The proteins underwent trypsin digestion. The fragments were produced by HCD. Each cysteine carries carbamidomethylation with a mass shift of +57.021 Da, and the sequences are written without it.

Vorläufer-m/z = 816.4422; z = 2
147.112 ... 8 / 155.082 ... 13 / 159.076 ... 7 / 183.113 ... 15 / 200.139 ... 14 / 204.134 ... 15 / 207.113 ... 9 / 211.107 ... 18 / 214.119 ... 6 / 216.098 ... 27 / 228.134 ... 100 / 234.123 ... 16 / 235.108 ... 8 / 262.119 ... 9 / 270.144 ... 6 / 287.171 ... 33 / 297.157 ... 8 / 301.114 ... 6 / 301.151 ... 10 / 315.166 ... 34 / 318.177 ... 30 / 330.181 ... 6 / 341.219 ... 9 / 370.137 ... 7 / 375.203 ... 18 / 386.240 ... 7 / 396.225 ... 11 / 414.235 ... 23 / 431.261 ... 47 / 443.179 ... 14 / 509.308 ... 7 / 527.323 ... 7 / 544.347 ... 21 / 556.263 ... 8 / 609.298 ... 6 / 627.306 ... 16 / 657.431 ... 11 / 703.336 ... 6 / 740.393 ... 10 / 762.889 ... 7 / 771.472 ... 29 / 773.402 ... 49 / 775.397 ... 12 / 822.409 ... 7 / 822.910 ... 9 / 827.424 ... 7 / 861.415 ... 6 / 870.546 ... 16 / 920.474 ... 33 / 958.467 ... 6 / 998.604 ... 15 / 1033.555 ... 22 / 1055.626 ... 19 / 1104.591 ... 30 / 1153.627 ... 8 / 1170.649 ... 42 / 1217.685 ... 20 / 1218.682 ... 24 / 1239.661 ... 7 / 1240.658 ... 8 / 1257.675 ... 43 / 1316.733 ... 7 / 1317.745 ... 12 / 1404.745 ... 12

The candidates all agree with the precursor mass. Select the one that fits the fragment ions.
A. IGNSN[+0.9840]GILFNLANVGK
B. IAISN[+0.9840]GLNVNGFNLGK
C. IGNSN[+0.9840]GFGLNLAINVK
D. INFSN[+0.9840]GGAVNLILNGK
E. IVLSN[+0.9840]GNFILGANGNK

Choice D (INFSN[+0.9840]GGAVNLILNGK).

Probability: 99%
Annotation: 147.112 [y1] | 204.134 [y2] | 318.177 [y3] | 431.261 [y4] | 544.347 [y5] | 657.431 [y6] | 771.472 [y7] | 870.546 [y8] | 998.604 [y10] | 1055.626 [y11] | 1170.649 [y12] | 1257.675 [y13] | 1404.745 [y14] | 228.134 [b2] | 375.203 [b3] | 861.415 [b9] | 301.151 [y3-NH3] | 414.235 [y4-NH3] | 527.323 [y5-NH3] | 1153.627 [y12-NH3] | 1239.661 [y13-H2O] | 1240.658 [y13-NH3] | 211.107 [b2-NH3] | 200.139 [a2] | 207.113 [int. FS-CO] | 214.119 [int. VN] | 234.123 [int. NF-CO] | 235.108 [int. FS] | 262.119 [int. NF] | 301.114 [int. N[+0.9840]GGA] | 341.219 [int. NLI]